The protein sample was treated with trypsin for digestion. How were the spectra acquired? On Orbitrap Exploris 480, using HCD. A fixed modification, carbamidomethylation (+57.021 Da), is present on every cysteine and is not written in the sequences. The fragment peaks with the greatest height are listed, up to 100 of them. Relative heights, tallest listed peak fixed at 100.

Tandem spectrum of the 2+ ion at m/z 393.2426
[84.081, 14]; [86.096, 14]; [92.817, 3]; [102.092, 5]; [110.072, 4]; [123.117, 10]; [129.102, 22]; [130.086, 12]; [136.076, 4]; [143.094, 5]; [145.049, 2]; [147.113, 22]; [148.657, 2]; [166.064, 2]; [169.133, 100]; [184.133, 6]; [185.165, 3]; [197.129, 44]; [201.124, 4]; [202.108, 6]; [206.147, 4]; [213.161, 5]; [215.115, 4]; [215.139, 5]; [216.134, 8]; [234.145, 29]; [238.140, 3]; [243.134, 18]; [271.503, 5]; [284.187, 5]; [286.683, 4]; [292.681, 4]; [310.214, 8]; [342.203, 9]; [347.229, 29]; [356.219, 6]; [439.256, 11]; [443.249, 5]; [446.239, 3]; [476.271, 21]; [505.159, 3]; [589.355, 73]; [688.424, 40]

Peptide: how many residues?
Number of residues: 7.

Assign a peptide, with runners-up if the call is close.
PVIELSK
Match confidence: 99%

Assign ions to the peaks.
147.113  y(1)
234.145  y(2)
347.229  y(3)
476.271  y(4)
589.355  y(5)
688.424  y(6)
197.129  b(2)
310.214  b(3)
439.256  b(4)
129.102  y(1)-H2O
130.086  y(1)-NH3
216.134  y(2)-H2O
169.133  a(2)
185.165  int. VI-CO
201.124  int. LS
213.161  int. VI
215.139  int. IE-CO
243.134  int. IE
342.203  int. VIE
356.219  int. IEL
443.249  int. IELS
84.081  K-NH3 immonium
86.096  L/I immonium

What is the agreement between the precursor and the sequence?
The expected m/z is 393.2420, making the error +1.5 ppm.

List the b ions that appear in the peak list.
b2, b3 and b4.

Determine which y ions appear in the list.
y1, y2, y3, y4, y5 and y6.

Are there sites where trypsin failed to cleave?
No, none.